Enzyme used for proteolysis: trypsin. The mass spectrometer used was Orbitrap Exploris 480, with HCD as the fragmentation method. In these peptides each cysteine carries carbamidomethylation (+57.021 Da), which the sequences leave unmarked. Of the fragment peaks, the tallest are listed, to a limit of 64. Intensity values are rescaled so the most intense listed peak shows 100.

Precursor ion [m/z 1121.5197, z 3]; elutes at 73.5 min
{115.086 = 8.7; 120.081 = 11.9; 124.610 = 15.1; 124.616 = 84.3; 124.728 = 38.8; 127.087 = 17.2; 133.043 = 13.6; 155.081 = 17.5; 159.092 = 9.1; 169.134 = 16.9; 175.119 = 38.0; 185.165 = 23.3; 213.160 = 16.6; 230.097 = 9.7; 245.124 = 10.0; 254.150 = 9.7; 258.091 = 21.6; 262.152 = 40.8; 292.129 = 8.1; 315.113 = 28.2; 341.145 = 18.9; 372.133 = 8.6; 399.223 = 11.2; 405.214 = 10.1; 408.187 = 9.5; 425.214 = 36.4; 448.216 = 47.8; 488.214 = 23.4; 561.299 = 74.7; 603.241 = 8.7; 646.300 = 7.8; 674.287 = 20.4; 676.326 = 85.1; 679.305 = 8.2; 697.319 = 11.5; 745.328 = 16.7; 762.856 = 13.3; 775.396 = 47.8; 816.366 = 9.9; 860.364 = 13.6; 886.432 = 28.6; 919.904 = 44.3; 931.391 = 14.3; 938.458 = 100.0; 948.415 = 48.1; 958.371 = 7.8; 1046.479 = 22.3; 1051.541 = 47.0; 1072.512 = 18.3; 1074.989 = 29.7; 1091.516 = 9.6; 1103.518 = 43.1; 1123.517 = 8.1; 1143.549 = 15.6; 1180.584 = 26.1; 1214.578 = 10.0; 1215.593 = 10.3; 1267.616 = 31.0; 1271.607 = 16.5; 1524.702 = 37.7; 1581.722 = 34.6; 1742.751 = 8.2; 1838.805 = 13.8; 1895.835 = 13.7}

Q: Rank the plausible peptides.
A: IVADPENFWAAGPVGPCGPCSEIYVDLGESR
Reliability: 99%

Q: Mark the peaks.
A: y(8) 938.458, y(6) 676.326, y(5) 561.299, y(17) 2+ 948.415, y(7) 775.396, y(4) 448.216, y(9) 1051.541, y(16) 2+ 919.904, y(2) 262.152, y(1) 175.119, y(13) 1524.702, y(14) 1581.722, y(11) 1267.616, y(20) 2+ 1074.989, b(8) 886.432, internal GPC 315.113, y(10) 1180.584, internal PENF 488.214, a(2) 185.165, y(19) 2+ 1046.479, internal PC 258.091, internal PEN 341.145, b(9) 1072.512, internal GP 155.081, internal GP-CO 127.087, internal PENFWA 745.328, b(2) 213.160, b(12) 1271.607, b(10) 1143.549, y(16) 1838.805, y(17) 1895.835, imm C(cam) 133.043, y(13) 2+ 762.856, imm F 120.081, b(4) 399.223, b(11) 1214.578, y(2)-NH3 245.124, internal GPV 254.150, internal PC-CO 230.097, imm W 159.092, internal GPCG 372.133

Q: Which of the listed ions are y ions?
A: y1, y2, y4, y5, y6, y7, y8, y9, y10, y11, y13, y14, y16, y17, y19 and y20.

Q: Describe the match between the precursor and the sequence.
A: Using the theoretical m/z of 1121.5201, one obtains an error of -0.3 ppm.